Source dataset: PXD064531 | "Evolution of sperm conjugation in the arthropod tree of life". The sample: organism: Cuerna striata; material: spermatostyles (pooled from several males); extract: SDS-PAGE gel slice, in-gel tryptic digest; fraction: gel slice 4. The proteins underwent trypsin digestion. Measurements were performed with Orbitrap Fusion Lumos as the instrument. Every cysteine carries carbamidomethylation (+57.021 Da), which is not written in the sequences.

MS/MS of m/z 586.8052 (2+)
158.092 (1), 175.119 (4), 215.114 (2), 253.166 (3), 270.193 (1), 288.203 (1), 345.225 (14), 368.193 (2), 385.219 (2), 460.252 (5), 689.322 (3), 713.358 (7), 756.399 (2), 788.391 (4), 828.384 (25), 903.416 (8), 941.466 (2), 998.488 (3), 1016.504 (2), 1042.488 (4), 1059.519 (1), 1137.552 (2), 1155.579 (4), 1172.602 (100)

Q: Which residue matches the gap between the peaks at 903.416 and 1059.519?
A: A residue mass of 156.101, that of arginine (R), matches the observed gap of 156.103.

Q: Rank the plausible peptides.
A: LRDVNDDIGR, probability 99%

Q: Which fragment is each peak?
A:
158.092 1 y1-NH3
175.119 4 y1
215.114 2 y2-NH3
253.166 3 b2-NH3
270.193 1 b2
288.203 1 none
345.225 14 y3
368.193 2 b3-NH3
385.219 2 b3
460.252 5 y4
689.322 3 y6
713.358 7 b6
756.399 2 none
788.391 4 y7
828.384 25 b7
903.416 8 y8
941.466 2 b8
998.488 3 b9
1016.504 2 none
1042.488 4 y9-NH3
1059.519 1 y9
1137.552 2 none
1155.579 4 none
1172.602 100 precursor

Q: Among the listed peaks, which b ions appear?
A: b2, b3, b6, b7, b8 and b9.

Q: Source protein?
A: L-lactate dehydrogenase (g.36672, A0A1B6GJH6, Cuerna arida), residues 230 to 239 (shared; other genes: 2).

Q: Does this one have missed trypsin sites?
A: Yes, 1: after R2.